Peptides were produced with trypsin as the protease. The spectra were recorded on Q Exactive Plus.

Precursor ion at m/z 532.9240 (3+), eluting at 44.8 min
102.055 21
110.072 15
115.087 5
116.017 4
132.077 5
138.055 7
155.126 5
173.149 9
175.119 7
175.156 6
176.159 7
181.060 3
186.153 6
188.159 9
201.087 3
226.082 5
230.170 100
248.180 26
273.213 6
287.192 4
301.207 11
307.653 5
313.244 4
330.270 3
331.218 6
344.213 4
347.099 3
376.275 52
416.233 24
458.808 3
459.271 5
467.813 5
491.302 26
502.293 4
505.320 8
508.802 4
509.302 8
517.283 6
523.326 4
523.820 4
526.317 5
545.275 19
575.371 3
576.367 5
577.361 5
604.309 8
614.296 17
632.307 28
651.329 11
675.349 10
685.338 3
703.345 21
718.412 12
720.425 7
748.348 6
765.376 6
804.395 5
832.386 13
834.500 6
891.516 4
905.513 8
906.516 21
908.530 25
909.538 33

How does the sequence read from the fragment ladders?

The neutral mass calculated from the precursor m/z 532.9240 and charge 3+ is 1595.750 Da.

Starting from water plus a proton (19.018), the y series reads from the C-terminus:
y1 376.275: +357.257 = K(+229.16)
y2 491.302: +115.027 = D
y3 651.329: +160.027 = C(+57.02)
y4 765.376: +114.047 = N
Difference between MH+ and the last y ion: 831.38 = a gap of unknown composition

b ladder (N-terminus first), start = proton (1.007):
b1 301.207: +300.200 = A with the terminal +229.16
b2 416.233: +115.026 = D
b3 545.275: +129.042 = E
b4 632.307: +87.032 = S
b5 703.345: +71.038 = A
b6 832.386: +129.041 = E

The matching sequence is (tmt)-ADESAENC(cam)DK(tmt), which has a calculated mass of 1595.750 Da.

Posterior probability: 0.99
Fragment annotation: 102.055 is imm E | 230.170 is intact tag | 273.213 is a(1) | 301.207 is b(1) | 376.275 is y(1) | 416.233 is b(2) | 491.302 is y(2) | 517.283 is a(3) | 545.275 is b(3) | 604.309 is a(4) | 614.296 is b(4)-H2O | 632.307 is b(4) | 651.329 is y(3) | 675.349 is a(5) | 685.338 is b(5)-H2O | 703.345 is b(5) | 748.348 is y(4)-NH3 | 765.376 is y(4) | 804.395 is a(6) | 832.386 is b(6)